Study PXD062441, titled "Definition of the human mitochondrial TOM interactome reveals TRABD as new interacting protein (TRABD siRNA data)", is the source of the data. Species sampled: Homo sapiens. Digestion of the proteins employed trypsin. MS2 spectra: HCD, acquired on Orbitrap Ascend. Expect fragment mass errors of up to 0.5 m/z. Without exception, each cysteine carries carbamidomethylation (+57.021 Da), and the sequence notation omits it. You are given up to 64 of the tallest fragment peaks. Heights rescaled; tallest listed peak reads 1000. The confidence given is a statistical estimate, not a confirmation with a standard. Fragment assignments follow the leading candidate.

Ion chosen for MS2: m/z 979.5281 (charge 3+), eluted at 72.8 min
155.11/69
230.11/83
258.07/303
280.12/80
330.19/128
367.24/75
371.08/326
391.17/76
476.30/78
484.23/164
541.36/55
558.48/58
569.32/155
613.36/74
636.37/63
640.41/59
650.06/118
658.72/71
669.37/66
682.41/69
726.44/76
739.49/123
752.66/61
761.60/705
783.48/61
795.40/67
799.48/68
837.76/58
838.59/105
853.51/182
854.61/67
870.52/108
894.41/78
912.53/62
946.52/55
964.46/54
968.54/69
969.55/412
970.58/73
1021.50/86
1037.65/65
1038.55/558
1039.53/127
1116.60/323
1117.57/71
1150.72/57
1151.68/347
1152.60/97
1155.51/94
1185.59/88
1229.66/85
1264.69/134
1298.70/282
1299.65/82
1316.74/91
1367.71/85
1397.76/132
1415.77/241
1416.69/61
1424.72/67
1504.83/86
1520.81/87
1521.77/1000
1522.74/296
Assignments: {"155.11": "y1", "367.24": "y3", "391.17": "b4", "569.32": "y5", "640.41": "b6", "650.06": "b12-H2O++", "682.41": "y6", "739.49": "y7", "761.60": "y14++", "853.51": "y8", "870.52": "b8", "964.46": "y9-NH3", "969.55": "b9", "970.58": "b9 13C", "1021.50": "y10-NH3", "1038.55": "y10", "1039.53": "y10 13C", "1116.60": "b10", "1117.57": "b10 13C", "1151.68": "y11", "1152.60": "y11 13C", "1229.66": "b11", "1264.69": "y12", "1298.70": "b12-H2O", "1316.74": "b12", "1397.76": "b13-H2O", "1415.77": "b13", "1416.69": "b13 13C", "1424.72": "y13", "1504.83": "y14-NH3", "1521.77": "y14", "1522.74": "y14 13C"}
Candidates, best first: {"GLYGIK(+8.01)DDVFLSVPCILGQNGISDLVK(+8.01)": "99%"}
Mods: a heavy SILAC label on K6 and a heavy SILAC label on K27
Mass error: -2.6 ppm
Explained intensity: 68%
Bond coverage: 18 of 26
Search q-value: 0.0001
Protein's organism: Homo sapiens
Order taken from the database: G1-G4, I5-K6, G18-Q19, S23-D24, L25-V26